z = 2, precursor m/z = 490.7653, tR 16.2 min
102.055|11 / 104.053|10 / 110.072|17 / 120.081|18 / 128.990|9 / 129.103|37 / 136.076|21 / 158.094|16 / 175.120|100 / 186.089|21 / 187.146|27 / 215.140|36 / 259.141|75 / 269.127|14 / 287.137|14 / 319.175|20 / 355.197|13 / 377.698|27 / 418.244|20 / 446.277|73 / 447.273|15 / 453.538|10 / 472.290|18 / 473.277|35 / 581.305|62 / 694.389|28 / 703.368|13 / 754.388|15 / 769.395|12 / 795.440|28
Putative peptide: ANTLYVGSR
Reliability: almost certain, 99%
Runners-up: none in contention
Elemental formula: C42H69N13O14 | Theoretical neutral mass: 979.5087 Da | Precursor mass error: +7.5 ppm | Cleavages seen: 6 of 8 | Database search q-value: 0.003 | Measured neutral mass: 979.516 Da | Residues the ladder does not order: A1-N2, G7-S8
Identified fragments: immonium Y (136.08); a2 (158.09); y1 (175.12); b2 (186.09); int. TL-CO (187.15); int. TL (215.14); a3 (259.14); b3-H2O (269.13); b3 (287.14); y3 (319.18); y4 (418.24); y5 (581.31); y6 (694.39); y7 (795.44)

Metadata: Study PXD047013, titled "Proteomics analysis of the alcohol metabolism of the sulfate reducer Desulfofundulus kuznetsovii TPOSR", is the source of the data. Species sampled: Desulfofundulus sp. TPOSR. The study asks which enzymes a newly isolated thermophilic sulfate reducer uses to oxidise methanol, since its methyl transferase operon is incomplete. Cells were grown with sulfate and methanol, ethanol or lactate as electron donor, in medium with or without cobalt and vitamin B12, and whole-cell proteomes were compared by label-free quantification. The digesting enzyme was trypsin. Run on Orbitrap Exploris 480, fragmented with HCD.